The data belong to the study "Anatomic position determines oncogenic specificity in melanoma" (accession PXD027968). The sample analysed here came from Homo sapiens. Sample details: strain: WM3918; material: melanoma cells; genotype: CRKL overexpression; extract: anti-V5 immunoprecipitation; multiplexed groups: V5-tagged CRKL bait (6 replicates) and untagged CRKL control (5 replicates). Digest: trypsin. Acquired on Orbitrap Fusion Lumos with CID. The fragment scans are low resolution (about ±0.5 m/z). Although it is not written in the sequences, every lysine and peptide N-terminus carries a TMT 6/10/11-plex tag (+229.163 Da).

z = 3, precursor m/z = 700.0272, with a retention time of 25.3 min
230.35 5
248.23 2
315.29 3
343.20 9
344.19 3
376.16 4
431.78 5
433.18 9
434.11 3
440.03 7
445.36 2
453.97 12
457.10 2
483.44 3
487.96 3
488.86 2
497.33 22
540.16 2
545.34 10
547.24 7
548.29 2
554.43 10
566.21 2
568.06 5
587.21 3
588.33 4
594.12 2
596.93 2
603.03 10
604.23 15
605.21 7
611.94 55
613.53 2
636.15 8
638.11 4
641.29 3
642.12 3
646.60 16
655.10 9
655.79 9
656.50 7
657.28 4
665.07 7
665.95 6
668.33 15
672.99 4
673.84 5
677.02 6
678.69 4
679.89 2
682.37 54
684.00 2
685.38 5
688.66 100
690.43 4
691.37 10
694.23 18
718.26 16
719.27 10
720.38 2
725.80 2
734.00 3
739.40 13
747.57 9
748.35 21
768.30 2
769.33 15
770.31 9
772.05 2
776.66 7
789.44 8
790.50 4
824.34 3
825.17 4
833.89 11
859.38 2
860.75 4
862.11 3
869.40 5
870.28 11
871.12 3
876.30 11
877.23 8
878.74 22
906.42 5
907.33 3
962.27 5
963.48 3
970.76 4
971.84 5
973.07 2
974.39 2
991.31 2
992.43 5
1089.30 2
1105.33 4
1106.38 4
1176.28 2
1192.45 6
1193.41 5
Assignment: LPSNQHSNDSANGNGK
Assignment confidence: 99%
PTMs: only the fixed ones; Elemental formula: C80[13C]8H142N26[15N]2O31; Precursor error: -0.3 ppm; Share of listed intensity explained: 43%; Backbone bonds with an ion: 13 of 15; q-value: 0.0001; Source protein: Trinucleotide repeat-containing gene 6A protein (TNRC6A, Q8NDV7)
Peaks accounted for: 376.16 y1 +K; 433.18 y2 +G; 547.24 y3 +N; 604.23 y4 +G; 718.26 y5 +N; 789.44 y6 +A; 876.30 y7 +S; 991.31 y8 +D; 1192.45 y10 +SN; 878.74 y15^2; 343.20 b1 +L; 641.29 b4 +PSN; 769.33 b5 +Q; 906.42 b6 +H; 453.97 b6^2; 497.33 b7^2 +S; 554.43 b8^2 +N; 611.94 b9^2 +D; 655.79 b10^2 +S; 748.35 b12^2 +AN; 833.89 b14^2 +GN; 587.21 y4-NH3; 859.38 y7-NH3; 545.34 b8-H2O^2; 694.23 prec-H2O^3; 434.11 y2+i; 548.29 y3+i; 605.21 y4+i; 719.27 y5+i; 770.31 b5+i; 790.50 y6+i; 907.33 b6+i; 1193.41 y10+i